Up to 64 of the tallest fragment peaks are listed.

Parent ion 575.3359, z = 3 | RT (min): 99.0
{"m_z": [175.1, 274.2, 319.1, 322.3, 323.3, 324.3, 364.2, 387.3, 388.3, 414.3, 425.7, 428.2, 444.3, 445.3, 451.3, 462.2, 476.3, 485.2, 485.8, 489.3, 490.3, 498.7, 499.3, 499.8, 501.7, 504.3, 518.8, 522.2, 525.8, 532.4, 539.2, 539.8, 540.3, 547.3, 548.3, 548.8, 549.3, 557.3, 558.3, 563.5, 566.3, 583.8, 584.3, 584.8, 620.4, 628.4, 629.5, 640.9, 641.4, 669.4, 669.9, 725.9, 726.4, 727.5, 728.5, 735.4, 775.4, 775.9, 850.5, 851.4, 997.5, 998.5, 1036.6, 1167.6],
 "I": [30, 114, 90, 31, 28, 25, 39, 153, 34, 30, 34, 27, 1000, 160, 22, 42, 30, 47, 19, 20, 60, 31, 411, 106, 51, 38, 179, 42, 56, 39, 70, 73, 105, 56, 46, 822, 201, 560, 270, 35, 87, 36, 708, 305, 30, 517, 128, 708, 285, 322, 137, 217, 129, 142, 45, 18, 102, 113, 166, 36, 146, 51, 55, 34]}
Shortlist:
1. (tmtpro)-TTLDDFVALGLVR (confidence 0.99)
Chemical formula: C72[13C]7H131N17[15N]2O23
Monoisotopic mass: 1722.9841 Da
Precursor mass error: +1.0 ppm
Bonds covered: 10 of 12
Organism: Streptomyces formicae
Measured neutral mass: 1722.986 Da
Order not fixed by the main ion series: T1-L3
Annotation:
- y4+, 444.3
- b7++, 548.8
- b8++, 584.3
- b9++, 640.9
- y5+, 557.3
- y6+, 628.4
- b6++, 499.3
- b10++, 669.4
- y5+ isotope, 558.3
- b11++, 725.9
- b5+, 850.5
- y4+ isotope, 445.3
- y3+, 387.3
- b6+, 997.5
- y7+, 727.5
- y6+ isotope, 629.5
- y2+, 274.2
- b12++, 775.9
- b7-H2O++, 539.8
- b6+ isotope, 998.5
- y7+ isotope, 728.5
- y7++, 364.2
- b5+ isotope, 851.4
- b8+, 1167.6
- y3+ isotope, 388.3
- y1+, 175.1
- b3+, 620.4
- b2-H2O+, 489.3
- b4+, 735.4

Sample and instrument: Organism: Streptomyces formicae. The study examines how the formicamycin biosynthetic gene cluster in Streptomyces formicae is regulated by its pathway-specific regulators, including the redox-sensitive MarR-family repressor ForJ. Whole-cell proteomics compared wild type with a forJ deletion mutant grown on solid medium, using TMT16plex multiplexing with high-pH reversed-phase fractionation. The sample: material: whole-cell biomass; medium: SFM agar; time: 5 days growth. The proteins underwent trypsin digestion. Peptides were fragmented with CID and the spectra were recorded on Orbitrap Eclipse. Fragment masses are of low resolution, good to about 0.5 m/z.